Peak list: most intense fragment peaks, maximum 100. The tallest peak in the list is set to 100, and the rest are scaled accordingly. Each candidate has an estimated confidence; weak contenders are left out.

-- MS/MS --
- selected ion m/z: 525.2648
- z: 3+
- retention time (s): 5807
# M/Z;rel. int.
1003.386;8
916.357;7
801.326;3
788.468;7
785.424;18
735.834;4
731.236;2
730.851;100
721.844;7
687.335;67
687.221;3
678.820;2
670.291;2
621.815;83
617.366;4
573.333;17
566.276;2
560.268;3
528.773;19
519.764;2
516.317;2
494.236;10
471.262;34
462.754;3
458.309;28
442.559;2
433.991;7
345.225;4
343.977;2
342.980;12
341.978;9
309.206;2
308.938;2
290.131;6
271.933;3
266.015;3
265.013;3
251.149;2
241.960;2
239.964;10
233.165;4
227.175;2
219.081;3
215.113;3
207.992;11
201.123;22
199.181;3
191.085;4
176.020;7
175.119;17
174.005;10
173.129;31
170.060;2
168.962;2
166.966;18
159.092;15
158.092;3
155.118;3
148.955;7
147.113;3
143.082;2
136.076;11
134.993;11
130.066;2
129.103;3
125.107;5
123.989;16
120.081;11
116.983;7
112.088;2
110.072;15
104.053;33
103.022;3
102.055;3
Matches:
1. LSMWDRPDDLIGR (prob. 99%)
Modified residues: none; Molecular formula: C68H108N20O21S; Monoisotopic mass: 1572.7719 Da; Backbone bonds with an ion: 10 of 12; Protein match: Transcription elongation regulator 1 (TCERG1, O14776); Residues: 553-565; Organism: Homo sapiens; Observed mass: 1572.773 Da; Residues the ladder does not order: P7-D8, I11-G12
Identified fragments:
y1 +R 175.12
y3 +IG 345.23
y4 +L 458.31
y5 +D 573.33
y7 +PD 785.42
y8^2 +R 471.26
y9^2 +D 528.77
y10^2 +W 621.82
y11^2 +M 687.34
y12^2 +S 730.85
b2 +LS 201.12
y1-NH3 158.09
y2-NH3 215.11
y9-H2O^2 519.76
y11-NH3^2 678.82
y12-H2O^2 721.84
a2 173.13
int. SM-CO 191.09
int. LI-CO 199.18
int. SM 219.08
int. LI 227.18
Imm-M 104.05
Imm-R-NH3 112.09
Imm-W 159.09

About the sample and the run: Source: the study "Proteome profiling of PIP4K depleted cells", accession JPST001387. The sample under study is from Homo sapiens. Sample conditions: strain: U2OS; material: cells. Digestion enzyme: trypsin. Instrument of acquisition: Q Exactive.